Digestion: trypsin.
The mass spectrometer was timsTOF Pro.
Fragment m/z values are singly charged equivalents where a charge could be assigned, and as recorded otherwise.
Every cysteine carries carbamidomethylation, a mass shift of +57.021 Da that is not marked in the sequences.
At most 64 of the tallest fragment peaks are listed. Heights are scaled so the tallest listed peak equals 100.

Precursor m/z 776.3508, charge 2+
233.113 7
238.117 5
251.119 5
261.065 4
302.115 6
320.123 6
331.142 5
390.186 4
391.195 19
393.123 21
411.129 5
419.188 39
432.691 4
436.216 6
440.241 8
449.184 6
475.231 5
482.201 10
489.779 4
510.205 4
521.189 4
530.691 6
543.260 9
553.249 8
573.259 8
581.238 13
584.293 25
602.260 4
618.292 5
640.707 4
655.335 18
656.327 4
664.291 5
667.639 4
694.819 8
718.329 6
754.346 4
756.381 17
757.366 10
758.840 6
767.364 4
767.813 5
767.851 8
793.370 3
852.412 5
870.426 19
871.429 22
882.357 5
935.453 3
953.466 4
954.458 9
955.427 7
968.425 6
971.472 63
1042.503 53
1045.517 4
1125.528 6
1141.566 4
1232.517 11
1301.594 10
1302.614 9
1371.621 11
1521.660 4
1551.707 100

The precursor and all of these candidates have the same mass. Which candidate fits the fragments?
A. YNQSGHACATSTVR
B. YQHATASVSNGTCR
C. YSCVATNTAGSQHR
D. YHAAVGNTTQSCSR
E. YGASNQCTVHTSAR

Best fit: C

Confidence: 0.99
Labelled peaks: precursor+ at 1551.707 | y9+ at 971.472 | y10+ at 1042.503 | y5+ at 584.293 | b3-H2O+ at 393.123 | y8+ at 870.426 | y6+ at 655.335 | y7+ at 756.381 | b5+ at 581.238 | y13-NH3+ at 1371.621 | y12+ at 1301.594 | y9-NH3+ at 954.458 | y13++ at 694.819 | y3+ at 440.241 | precursor-NH3++ at 767.851 | a5+ at 553.249 | b9+ at 968.425 | b6-H2O+ at 664.291 | y8-H2O+ at 852.412 | b3+ at 411.129 | internal CVA at 331.142 | precursor-H2O++ at 767.364 | b4+ at 510.205 | y11+ at 1141.566 | y9-H2O+ at 953.466